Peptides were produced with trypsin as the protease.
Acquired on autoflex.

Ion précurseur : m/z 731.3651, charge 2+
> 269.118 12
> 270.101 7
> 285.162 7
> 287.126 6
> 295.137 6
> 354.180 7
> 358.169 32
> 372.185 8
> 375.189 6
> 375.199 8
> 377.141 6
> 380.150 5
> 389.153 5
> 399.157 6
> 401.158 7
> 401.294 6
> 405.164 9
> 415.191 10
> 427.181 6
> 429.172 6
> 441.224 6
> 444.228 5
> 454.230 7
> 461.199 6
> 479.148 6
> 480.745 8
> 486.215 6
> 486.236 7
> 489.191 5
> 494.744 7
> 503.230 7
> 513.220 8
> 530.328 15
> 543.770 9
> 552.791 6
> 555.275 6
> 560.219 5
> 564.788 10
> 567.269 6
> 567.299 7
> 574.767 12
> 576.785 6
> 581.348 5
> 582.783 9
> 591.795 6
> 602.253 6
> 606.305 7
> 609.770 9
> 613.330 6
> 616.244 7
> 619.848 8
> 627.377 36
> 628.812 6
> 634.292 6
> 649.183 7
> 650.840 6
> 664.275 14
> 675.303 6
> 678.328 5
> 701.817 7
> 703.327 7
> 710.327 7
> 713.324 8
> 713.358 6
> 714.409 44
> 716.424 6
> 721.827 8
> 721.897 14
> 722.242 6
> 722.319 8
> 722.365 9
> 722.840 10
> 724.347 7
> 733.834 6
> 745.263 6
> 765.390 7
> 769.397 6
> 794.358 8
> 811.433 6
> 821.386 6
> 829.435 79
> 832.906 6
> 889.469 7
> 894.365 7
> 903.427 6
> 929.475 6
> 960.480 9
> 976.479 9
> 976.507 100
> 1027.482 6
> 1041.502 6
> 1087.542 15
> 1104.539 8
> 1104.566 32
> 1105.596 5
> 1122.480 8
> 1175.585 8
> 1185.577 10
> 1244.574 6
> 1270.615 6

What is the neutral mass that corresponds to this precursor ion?
Take the m/z, subtract 1.00728, multiply what remains by 2, and you get 1460.716 Da.

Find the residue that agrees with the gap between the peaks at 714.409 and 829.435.
Gap of 115.026 observed, consistent with residue mass 115.027 for aspartate (D).

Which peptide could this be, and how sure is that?
1. ATNAQFDSPEILR, 99%

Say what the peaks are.
358.169 is b4, 401.294 is y3, 415.191 is TNAQ internal, 486.236 is b5, 530.328 is y4, 552.791 is y9++, 627.377 is y5, 714.409 is y6, 722.365 is parent-H2O++, 811.433 is y7-H2O, 829.435 is y7, 976.507 is y8, 1087.542 is y9-NH3, 1104.566 is y9, 1175.585 is y10, 1270.615 is b12-NH3

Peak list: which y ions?
y3, y4, y5, y6, y7, y8, y9 and y10.

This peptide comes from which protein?
Gamma-tubulin complex component 3 (TUBGCP3, Q96CW5), residues 607 to 619.

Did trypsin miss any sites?
Zero missed sites.

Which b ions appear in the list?
b4 and b5.